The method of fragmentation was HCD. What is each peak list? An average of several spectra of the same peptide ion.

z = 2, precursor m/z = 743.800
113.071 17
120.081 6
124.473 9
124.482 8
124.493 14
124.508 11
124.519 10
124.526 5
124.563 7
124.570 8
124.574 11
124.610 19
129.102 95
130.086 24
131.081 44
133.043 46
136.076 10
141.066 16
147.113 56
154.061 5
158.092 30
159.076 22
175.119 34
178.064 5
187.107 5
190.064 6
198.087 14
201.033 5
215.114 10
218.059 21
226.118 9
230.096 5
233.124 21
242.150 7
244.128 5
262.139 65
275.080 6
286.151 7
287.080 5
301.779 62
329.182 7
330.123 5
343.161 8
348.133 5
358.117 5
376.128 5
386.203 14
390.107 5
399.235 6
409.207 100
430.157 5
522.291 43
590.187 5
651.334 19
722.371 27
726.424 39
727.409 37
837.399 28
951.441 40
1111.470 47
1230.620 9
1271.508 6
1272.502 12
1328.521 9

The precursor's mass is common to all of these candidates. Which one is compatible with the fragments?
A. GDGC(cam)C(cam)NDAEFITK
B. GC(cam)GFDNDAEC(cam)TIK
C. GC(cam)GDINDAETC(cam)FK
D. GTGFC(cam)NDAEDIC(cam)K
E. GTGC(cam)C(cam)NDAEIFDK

Option E.

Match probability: 99%
Interpreted peaks: 120.081 = immonium F; 129.102 = y1-H2O+; 130.086 = y1-NH3+; 131.081 = a2+; 133.043 = immonium C(cam); 141.066 = b2-H2O+; 147.113 = y1+; 159.076 = b2+; 190.064 = GC(cam)-CO internal; 198.087 = b3-H2O+; 218.059 = GC(cam) internal; 244.128 = y2-H2O+; 262.139 = y2+; 275.080 = C(cam)N internal; 348.133 = a4+; 358.117 = b4-H2O+; 376.128 = b4+; 390.107 = C(cam)ND internal; 409.207 = y3+; 430.157 = NDAE internal; 522.291 = y4+; 651.334 = y5+; 722.371 = y6+; 837.399 = y7+; 951.441 = y8+; 1111.470 = y9+; 1271.508 = y10+; 1328.521 = y11+